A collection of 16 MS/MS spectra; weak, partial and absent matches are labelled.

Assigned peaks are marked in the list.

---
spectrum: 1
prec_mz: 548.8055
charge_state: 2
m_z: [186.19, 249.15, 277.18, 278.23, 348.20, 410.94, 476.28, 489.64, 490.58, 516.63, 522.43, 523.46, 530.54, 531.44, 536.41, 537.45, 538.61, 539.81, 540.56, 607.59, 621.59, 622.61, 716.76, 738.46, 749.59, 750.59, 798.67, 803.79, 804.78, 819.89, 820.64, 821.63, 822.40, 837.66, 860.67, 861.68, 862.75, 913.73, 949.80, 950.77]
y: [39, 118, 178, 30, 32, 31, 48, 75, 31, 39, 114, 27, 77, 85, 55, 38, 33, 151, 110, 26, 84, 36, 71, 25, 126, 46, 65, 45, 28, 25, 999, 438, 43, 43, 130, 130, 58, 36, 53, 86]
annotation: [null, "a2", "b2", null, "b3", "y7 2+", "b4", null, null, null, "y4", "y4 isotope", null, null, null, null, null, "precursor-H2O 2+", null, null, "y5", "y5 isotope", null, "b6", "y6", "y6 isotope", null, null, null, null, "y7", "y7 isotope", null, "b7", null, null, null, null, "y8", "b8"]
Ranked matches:
#1 FEAQVYVLK [99%]
PTMs: none
Elemental formula: C53H81N11O14
Explained intensity: 68%
Bonds covered: 8 of 8
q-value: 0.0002
Neutral mass: 1095.596 Da

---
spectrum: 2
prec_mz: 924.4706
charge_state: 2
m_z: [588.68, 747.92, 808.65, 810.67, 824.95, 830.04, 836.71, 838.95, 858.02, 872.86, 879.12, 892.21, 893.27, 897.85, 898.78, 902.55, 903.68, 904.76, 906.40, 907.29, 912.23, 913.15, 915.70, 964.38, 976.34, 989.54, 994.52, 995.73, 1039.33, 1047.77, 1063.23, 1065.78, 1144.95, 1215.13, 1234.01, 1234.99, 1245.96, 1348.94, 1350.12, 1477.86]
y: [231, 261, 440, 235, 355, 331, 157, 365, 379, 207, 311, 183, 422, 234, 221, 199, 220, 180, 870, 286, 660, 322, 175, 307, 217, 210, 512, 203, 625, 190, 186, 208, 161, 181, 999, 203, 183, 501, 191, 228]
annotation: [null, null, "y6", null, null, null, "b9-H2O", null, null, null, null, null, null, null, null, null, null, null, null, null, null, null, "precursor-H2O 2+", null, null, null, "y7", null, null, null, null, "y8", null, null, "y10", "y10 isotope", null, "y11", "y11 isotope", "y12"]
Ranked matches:
#1 VTVAEDPAAWWQYAIK [90%]
PTMs: none
Elemental formula: C88H126N20O24
Explained intensity: 29%
Bonds covered: 6 of 15
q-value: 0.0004
Neutral mass: 1846.927 Da

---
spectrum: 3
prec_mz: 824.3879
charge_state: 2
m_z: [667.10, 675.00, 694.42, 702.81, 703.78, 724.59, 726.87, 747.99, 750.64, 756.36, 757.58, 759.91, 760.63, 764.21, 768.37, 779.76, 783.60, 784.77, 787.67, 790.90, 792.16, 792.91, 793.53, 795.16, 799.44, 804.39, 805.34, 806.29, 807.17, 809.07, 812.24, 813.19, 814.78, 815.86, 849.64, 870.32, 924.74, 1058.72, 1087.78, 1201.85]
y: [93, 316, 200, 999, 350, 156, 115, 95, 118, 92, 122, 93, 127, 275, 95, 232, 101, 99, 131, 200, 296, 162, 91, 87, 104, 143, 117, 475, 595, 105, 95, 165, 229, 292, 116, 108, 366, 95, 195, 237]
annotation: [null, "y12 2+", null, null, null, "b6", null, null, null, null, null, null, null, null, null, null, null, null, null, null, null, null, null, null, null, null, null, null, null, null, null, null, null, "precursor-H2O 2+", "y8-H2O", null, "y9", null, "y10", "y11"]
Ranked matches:
#1 EAVFNYGM(ox)STIQSGK [90%]
PTMs: oxidation on M8
Elemental formula: C71H110N18O25S
Explained intensity: 21%
Bonds covered: 4 of 14
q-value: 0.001
Neutral mass: 1646.761 Da

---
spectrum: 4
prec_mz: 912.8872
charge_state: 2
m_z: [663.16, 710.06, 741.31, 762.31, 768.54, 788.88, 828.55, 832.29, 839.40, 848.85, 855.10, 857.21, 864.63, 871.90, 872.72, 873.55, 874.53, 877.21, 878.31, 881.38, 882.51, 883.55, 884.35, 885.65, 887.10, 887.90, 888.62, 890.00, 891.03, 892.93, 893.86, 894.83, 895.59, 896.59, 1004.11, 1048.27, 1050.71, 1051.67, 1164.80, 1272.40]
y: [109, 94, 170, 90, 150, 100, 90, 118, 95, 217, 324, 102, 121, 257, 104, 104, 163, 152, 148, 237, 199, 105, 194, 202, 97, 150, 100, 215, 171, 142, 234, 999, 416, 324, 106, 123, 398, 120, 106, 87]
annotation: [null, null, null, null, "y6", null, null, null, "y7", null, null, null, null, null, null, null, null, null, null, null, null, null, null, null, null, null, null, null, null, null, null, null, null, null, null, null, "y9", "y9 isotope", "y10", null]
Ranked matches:
#1 ANVDSSSNPNASDDEFR [90%]
PTMs: none
Elemental formula: C72H109N23O33
Explained intensity: 12%
Bonds covered: 4 of 16
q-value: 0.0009
Neutral mass: 1823.760 Da

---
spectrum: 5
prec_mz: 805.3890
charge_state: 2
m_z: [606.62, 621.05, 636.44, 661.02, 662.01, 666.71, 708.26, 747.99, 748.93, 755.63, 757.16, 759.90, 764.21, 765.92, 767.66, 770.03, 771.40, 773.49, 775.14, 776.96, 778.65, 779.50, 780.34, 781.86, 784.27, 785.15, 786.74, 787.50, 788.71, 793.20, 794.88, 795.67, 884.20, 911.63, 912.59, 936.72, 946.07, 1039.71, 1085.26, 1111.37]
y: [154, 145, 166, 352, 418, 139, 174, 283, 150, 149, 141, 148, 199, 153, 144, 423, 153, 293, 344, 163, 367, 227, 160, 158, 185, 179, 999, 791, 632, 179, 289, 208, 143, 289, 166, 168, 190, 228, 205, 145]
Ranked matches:
#1 VTELQQGSYEQAEK [90%]
PTMs: none
Elemental formula: C68H108N18O27
Explained intensity: 0%
Bonds covered: 0 of 13
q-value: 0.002
Neutral mass: 1608.763 Da

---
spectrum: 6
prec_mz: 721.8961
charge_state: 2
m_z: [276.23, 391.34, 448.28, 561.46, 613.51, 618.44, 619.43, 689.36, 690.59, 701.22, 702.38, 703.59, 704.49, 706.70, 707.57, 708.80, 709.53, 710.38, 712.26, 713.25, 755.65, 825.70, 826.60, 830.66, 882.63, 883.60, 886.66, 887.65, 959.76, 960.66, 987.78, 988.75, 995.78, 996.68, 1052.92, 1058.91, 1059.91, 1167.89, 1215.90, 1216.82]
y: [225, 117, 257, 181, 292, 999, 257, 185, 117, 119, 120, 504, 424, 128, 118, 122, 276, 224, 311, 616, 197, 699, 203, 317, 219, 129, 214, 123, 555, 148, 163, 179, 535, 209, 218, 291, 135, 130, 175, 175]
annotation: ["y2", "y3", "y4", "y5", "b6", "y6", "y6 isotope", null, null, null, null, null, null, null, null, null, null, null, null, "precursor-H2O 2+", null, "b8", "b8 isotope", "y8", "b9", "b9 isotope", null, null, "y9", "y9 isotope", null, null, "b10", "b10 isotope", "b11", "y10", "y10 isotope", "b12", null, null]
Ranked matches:
#1 VGEVVEIVGLGDTR [99%]
PTMs: none
Elemental formula: C62H107N17O22
Explained intensity: 63%
Bonds covered: 8 of 13
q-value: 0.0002
Neutral mass: 1441.778 Da

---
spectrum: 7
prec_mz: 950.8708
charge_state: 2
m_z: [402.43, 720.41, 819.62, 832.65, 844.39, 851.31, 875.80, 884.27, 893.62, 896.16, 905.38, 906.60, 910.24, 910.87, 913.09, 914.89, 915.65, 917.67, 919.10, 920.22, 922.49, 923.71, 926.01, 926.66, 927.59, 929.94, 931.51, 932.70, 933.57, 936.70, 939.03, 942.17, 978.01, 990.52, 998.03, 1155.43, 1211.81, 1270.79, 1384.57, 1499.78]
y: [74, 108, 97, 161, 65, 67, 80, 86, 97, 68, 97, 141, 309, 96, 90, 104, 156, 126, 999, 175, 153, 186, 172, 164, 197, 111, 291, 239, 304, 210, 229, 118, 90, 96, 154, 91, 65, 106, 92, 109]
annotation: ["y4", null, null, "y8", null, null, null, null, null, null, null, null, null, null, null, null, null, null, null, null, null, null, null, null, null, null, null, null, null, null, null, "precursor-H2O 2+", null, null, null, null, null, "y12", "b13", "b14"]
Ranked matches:
#1 (pyro)-QGM(ox)GEEGDEHEADDGLGR [90%]
PTMs: cyclisation to pyroglutamate on the N-terminus and oxidation on M3
Elemental formula: C73H109N23O35S
Explained intensity: 10%
Bonds covered: 4 of 17
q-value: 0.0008
Neutral mass: 1899.727 Da

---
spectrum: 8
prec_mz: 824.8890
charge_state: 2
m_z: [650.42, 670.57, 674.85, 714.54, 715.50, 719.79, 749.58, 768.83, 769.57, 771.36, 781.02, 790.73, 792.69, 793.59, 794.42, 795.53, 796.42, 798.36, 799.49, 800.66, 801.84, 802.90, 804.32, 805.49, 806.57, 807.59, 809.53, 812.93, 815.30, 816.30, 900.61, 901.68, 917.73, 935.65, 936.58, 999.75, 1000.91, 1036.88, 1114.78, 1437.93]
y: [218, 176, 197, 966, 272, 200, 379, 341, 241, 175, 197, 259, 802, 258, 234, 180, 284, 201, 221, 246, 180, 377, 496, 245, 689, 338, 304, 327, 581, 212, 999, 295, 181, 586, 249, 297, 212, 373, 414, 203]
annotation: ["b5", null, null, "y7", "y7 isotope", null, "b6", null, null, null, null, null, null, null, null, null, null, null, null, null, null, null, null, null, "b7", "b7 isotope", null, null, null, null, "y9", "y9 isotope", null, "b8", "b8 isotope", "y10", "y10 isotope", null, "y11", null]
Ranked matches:
#1 YEELDVGEPGEGQVK [90%]
PTMs: none
Elemental formula: C71H109N17O28
Explained intensity: 43%
Bonds covered: 5 of 14
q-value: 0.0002
Neutral mass: 1647.763 Da

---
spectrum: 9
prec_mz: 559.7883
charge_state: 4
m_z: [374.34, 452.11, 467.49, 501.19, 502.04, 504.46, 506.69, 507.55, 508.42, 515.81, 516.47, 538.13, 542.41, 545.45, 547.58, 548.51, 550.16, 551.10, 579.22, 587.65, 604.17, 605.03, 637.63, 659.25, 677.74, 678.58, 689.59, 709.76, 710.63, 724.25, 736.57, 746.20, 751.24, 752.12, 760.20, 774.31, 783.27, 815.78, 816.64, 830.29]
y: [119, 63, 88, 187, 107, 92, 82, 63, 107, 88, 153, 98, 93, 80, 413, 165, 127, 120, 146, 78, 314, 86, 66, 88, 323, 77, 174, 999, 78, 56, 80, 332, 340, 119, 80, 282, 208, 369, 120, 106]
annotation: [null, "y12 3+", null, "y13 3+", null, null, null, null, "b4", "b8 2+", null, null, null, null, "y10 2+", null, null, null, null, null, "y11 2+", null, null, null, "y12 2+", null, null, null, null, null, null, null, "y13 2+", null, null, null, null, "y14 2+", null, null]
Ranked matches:
#1 EHQIVEFFLGSALKDEVM(ox)K [90%]
PTMs: oxidation on M18
Elemental formula: C101H158N24O31S
Explained intensity: 33%
Bonds covered: 6 of 18
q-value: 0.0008
Neutral mass: 2235.124 Da

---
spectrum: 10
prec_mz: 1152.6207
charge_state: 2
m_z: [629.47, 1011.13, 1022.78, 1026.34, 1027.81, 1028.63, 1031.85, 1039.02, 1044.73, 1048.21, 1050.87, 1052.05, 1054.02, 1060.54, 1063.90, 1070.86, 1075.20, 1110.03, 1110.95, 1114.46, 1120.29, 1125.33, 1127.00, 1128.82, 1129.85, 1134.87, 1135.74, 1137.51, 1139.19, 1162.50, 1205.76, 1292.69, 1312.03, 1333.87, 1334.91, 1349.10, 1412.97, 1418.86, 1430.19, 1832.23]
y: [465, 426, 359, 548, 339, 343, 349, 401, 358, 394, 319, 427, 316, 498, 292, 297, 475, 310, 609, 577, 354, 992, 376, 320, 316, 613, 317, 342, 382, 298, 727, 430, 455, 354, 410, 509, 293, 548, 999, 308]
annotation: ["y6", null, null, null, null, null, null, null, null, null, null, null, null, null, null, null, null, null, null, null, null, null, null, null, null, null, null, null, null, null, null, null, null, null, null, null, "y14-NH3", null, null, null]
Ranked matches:
#1 FDAVLDTIGVETTEALGVNVLK [60%]
Neutral mass: 2303.227 Da

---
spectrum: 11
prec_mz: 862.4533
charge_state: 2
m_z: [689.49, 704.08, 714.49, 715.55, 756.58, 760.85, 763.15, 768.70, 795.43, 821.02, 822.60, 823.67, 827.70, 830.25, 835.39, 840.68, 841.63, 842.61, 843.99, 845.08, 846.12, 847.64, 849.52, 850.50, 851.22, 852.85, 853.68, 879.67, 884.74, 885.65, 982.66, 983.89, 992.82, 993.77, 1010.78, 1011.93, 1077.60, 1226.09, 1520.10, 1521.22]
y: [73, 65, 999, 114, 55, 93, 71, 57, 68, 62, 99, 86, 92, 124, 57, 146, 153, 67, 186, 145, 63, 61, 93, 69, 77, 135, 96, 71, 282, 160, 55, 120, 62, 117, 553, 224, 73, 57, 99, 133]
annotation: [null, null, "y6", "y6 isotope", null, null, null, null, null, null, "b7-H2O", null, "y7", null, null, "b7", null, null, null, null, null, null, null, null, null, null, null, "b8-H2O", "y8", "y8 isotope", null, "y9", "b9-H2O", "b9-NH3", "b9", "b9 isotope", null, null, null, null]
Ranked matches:
#1 EQLQELVGIPAQDQR [90%]
PTMs: none
Elemental formula: C73H122N22O26
Explained intensity: 56%
Bonds covered: 4 of 14
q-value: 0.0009
Neutral mass: 1722.892 Da

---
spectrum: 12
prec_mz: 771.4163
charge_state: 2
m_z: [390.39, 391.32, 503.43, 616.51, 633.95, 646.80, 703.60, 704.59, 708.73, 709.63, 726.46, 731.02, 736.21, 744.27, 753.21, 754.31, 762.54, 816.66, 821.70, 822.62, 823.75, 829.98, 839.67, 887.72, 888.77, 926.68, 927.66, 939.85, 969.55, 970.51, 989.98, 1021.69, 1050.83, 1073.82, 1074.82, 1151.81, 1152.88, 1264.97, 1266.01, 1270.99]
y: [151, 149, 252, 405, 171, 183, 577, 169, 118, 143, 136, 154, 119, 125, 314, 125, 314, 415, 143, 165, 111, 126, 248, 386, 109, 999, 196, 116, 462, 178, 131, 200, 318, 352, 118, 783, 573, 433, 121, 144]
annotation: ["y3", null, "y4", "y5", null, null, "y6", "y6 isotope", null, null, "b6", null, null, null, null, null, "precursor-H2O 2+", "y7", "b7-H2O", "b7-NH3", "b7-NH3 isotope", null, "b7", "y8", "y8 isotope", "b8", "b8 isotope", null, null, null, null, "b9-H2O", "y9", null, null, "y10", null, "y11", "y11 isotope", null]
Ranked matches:
#1 NYITYAISLLQDK [90%]
#2 NYITYAISLIQDK [10%]
Leucine and isoleucine cannot be told apart here.
PTMs: none
Elemental formula: C71H112N16O22
Explained intensity: 64%
Bonds covered: 9 of 12
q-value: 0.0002
Neutral mass: 1540.818 Da

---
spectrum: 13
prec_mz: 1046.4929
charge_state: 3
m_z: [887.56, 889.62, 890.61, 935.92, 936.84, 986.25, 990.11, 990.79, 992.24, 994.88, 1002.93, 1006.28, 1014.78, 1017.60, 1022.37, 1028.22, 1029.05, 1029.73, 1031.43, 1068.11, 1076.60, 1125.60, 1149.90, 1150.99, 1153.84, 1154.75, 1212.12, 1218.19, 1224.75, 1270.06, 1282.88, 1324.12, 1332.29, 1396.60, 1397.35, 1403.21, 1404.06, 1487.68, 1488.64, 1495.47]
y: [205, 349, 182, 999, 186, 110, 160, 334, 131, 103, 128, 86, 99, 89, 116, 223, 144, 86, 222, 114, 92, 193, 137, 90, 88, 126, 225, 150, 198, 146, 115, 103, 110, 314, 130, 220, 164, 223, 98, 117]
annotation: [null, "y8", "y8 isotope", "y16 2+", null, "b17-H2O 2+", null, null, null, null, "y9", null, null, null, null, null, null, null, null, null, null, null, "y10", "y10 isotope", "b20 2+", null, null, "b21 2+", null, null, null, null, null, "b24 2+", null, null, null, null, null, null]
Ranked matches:
#1 VAVDHDDIQM(ox)QDFIESEFLGEQVESIK [90%]
PTMs: oxidation on M10
Elemental formula: C136H209N33O50S
Explained intensity: 36%
Bonds covered: 7 of 26
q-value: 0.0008
Neutral mass: 3136.457 Da

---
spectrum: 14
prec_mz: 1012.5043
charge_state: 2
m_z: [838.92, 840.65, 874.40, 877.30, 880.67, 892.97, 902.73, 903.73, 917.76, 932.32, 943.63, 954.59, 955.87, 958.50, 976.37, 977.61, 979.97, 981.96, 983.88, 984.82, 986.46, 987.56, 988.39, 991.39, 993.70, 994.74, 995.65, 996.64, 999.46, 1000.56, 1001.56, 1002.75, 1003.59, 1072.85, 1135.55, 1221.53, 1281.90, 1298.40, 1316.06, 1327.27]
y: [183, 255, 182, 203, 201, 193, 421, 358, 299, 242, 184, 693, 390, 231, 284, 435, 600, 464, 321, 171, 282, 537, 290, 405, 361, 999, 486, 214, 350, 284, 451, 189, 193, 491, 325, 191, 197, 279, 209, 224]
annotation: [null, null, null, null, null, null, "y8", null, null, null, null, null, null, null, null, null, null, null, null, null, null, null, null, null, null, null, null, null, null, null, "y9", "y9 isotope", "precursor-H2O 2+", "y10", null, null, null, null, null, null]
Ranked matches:
#1 YVGSDETSLAVASNVEQVR [60%]
#2 M(ox)TQELQRSGPWVEKYR [10%]
The fragments do not clearly separate these candidates.
Neutral mass: 2022.994 Da

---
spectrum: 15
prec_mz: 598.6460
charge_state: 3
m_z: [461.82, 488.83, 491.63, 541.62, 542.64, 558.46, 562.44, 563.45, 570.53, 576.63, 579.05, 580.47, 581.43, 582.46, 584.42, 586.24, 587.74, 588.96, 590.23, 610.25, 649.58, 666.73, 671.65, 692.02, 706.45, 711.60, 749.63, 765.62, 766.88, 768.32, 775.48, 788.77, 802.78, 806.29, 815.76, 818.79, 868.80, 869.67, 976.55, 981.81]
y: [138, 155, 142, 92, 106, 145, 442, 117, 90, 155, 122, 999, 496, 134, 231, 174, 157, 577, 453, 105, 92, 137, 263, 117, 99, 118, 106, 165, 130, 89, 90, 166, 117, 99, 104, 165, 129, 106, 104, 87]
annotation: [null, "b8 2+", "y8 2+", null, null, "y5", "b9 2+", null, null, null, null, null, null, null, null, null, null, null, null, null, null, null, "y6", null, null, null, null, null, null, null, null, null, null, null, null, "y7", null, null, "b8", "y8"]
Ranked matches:
#1 VPHDSYNYFINLLAK [90%]
PTMs: none
Elemental formula: C85H124N20O23
Explained intensity: 20%
Bonds covered: 4 of 14
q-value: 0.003
Neutral mass: 1792.916 Da

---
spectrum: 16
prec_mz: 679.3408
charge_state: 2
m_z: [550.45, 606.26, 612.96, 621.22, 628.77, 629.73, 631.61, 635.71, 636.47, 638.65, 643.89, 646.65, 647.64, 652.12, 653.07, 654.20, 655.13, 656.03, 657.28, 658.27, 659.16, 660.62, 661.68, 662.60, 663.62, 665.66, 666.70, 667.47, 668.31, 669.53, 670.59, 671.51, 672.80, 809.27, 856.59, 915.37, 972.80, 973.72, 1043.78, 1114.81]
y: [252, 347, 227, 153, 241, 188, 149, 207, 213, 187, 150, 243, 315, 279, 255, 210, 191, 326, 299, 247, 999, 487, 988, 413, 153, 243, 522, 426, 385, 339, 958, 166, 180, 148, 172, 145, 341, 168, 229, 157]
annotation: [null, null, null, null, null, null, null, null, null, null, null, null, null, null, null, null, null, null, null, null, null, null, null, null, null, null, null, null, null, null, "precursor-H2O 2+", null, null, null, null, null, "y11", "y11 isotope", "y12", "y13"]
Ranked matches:
#1 NEAAGGAENVGAAVK [90%]
PTMs: none
Elemental formula: C55H92N18O22
Explained intensity: 15%
Bonds covered: 3 of 14
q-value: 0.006
Neutral mass: 1356.667 Da

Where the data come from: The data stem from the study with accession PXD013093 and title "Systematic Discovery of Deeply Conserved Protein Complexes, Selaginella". Taxon: Selaginella moellendorffii. Proteins were proteolysed with trypsin. Measured on Orbitrap Fusion Lumos. Expect fragment mass errors of up to 0.5 m/z.